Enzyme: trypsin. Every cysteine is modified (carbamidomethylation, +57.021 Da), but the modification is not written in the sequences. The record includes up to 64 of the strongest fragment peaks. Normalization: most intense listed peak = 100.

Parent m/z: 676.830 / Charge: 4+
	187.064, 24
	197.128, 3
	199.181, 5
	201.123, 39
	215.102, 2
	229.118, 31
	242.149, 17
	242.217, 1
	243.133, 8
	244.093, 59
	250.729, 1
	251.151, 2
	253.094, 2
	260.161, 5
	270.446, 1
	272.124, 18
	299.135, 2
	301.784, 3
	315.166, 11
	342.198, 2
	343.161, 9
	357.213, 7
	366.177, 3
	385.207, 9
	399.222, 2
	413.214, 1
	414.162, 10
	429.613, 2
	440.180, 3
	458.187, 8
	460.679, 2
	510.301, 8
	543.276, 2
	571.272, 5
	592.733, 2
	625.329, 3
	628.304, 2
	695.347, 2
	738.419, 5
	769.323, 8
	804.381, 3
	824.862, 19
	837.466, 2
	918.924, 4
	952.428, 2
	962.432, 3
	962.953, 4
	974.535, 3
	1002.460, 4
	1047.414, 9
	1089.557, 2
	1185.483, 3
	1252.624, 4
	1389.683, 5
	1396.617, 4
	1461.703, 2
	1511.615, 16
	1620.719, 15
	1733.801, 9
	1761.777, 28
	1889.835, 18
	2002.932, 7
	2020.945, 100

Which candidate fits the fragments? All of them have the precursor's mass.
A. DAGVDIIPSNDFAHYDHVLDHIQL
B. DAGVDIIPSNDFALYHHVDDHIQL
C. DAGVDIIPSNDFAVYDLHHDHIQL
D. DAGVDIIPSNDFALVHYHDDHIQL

A
b and y ions matched in the spectrum: 15 for A, 11 for B, 11 for C and 11 for D.

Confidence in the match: 99%
Annotation:
| m/z | ion |
|---|---|
| 201.123 | int DI-CO |
| 215.102 | int VD |
| 229.118 | int DI |
| 242.149 | y2-H2O |
| 243.133 | y2-NH3 |
| 244.093 | b3 |
| 251.151 | int HI |
| 253.094 | int DH |
| 260.161 | y2 |
| 272.124 | int GVD |
| 299.135 | int PSN |
| 315.166 | a4 |
| 343.161 | b4 |
| 366.177 | int LDH |
| 385.207 | int GVDI |
| 414.162 | int PSND |
| 440.180 | b5-H2O |
| 458.187 | b5 |
| 510.301 | y4 |
| 543.276 | a6 |
| 571.272 | b6 |
| 625.329 | y5 |
| 695.347 | y11++ |
| 738.419 | y6 |
| 918.924 | y15++ |
| 974.535 | y8 |
| 1002.460 | y17-NH3++ |
| 1089.557 | y9 |
| 1252.624 | y10 |
| 1389.683 | y11 |
| 2002.932 | y17-H2O |
| 2020.945 | y17 |